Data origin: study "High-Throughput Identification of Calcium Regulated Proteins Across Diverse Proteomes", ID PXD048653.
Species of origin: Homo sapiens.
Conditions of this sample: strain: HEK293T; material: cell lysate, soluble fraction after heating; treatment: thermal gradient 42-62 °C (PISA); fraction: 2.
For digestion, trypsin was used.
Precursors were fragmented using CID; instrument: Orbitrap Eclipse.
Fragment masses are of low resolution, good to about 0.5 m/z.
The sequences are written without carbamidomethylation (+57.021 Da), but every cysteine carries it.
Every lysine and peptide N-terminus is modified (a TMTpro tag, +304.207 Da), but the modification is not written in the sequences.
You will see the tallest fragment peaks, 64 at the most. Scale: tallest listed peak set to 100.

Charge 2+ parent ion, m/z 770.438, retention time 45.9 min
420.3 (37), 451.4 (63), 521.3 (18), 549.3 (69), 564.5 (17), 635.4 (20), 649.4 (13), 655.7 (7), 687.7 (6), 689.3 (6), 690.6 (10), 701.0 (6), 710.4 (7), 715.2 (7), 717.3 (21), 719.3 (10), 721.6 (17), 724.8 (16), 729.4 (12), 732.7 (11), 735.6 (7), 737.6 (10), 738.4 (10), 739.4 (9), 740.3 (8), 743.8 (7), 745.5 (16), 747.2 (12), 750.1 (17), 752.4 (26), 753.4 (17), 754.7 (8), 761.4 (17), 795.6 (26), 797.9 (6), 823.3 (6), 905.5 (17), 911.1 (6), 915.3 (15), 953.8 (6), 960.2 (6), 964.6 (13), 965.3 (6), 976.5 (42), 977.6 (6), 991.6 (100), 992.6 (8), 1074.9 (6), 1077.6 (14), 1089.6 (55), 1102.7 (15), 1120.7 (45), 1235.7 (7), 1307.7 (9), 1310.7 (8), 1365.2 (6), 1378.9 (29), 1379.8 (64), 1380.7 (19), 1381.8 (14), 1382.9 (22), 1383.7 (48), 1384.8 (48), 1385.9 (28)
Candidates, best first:
1) DEPVCAIK (confidence 99%)
Elemental formula: C55[13C]14H116N12[15N]4O20S
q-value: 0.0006
Source protein: Microtubule-associated protein 9 (MAP9, Q49MG5)
Protein positions: 104-111
Neutral mass: 1538.861 Da
Residues whose order the peaks leave open: P3-V4
Peak assignments:
420.3 37 b1
451.4 63 y1
521.3 18 a2
549.3 69 b2
564.5 17 y2
635.4 20 y3
649.4 13 ?
655.7 7 ?
687.7 6 ?
689.3 6 ?
690.6 10 ?
701.0 6 ?
710.4 7 ?
715.2 7 ?
717.3 21 ?
719.3 10 ?
721.6 17 ?
724.8 16 ?
729.4 12 ?
732.7 11 ?
735.6 7 ?
737.6 10 ?
738.4 10 ?
739.4 9 ?
740.3 8 ?
743.8 7 ?
745.5 16 b4
747.2 12 ?
750.1 17 ?
752.4 26 ?
753.4 17 ?
754.7 8 ?
761.4 17 parent-H2O^2
795.6 26 y4
797.9 6 ?
823.3 6 ?
905.5 17 b5
911.1 6 ?
915.3 15 ?
953.8 6 ?
960.2 6 ?
964.6 13 ?
965.3 6 ?
976.5 42 b6
977.6 6 b6 13C
991.6 100 y6
992.6 8 y6 13C
1074.9 6 ?
1077.6 14 ?
1089.6 55 b7
1102.7 15 y7-H2O
1120.7 45 y7
1235.7 7 ?
1307.7 9 ?
1310.7 8 ?
1365.2 6 ?
1378.9 29 ?
1379.8 64 ?
1380.7 19 ?
1381.8 14 ?
1382.9 22 ?
1383.7 48 ?
1384.8 48 ?
1385.9 28 ?